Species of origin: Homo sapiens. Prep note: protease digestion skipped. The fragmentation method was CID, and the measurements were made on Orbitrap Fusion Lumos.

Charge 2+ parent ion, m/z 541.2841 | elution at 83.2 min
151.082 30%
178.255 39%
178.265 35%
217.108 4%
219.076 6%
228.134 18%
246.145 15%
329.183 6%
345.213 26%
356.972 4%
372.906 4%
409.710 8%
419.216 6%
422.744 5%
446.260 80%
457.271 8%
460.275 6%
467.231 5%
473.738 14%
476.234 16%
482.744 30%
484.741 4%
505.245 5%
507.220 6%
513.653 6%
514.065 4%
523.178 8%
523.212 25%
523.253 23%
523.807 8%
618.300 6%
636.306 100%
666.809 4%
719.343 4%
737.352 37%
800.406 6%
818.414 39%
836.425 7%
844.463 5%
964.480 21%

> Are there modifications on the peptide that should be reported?
Yes, namely oxidation on M3.

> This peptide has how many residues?
Its length is 9 residues.

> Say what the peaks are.
636.306  b5
446.260  y4
818.414  b7-H2O
737.352  b6
345.213  y3
964.480  b8
228.134  y2-H2O
246.145  y2
836.425  b7
329.183  int(TVQ)
618.300  b5-H2O
719.343  b6-H2O

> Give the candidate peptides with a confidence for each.
EVM[Oxidation]FLTVQV (near certain)

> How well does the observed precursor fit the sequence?
The deviation from the calculated m/z of 541.2835 is +1.0 ppm.

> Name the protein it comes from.
Alpha-2-macroglobulin (A2M, P01023), residues 99 to 107.

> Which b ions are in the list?
b5, b6, b7 and b8.

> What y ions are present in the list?
y2, y3 and y4.